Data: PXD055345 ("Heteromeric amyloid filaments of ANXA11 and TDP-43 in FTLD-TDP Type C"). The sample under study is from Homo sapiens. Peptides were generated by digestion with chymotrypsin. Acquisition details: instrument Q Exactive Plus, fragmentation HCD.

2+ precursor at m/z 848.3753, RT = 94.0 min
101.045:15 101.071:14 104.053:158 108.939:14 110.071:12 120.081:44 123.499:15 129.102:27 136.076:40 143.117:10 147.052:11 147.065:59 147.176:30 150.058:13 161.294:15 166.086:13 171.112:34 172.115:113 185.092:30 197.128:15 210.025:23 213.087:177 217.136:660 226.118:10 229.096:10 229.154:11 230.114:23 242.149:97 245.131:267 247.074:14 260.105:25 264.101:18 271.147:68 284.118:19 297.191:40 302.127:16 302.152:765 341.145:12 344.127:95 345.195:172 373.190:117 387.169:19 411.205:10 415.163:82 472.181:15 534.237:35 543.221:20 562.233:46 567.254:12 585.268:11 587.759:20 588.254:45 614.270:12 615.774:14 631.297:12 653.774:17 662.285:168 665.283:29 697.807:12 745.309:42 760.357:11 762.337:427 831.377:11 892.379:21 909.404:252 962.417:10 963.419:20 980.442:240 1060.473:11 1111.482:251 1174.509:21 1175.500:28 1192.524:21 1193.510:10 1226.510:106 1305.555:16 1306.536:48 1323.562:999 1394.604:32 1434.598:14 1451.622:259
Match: MIGAPDMAFPRMNNM (99%)
Mods: none
Calculated mass: 1694.7401 Da
Bonds covered: 11 of 14
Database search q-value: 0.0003
Protein: Cytochrome c oxidase subunit 1 (MT-CO1, P00395)
Assignments: y1 (150.058), y2 (264.101), y5 (665.283), y6 (762.337), y7 (909.404), y8 (980.442), y9 (1111.482), y10 (1226.510), y11 (1323.562), y11++ (662.285), y12 (1394.604), y12++ (697.807), y13 (1451.622), b2 (245.131), b3 (302.152), b4 (373.190), b6 (585.268), y2-NH3 (247.074), y6-NH3 (745.309), y7-NH3 (892.379), y8-NH3 (963.419), y11-H2O (1305.555), y11-NH3 (1306.536), y11-NH3++ (653.774), y13-NH3 (1434.598), b6-H2O (567.254), a2 (217.136), a4 (345.195), internal-IG-CO (143.117), internal-IG (171.112), internal-PD-CO (185.092), internal-PD (213.087), internal-GAP (226.118), internal-IGA (242.149), internal-GAPD (341.145), internal-PDM (344.127), internal-APDM (415.163), internal-PDMAF (562.233), M immonium (104.053), F immonium (120.081)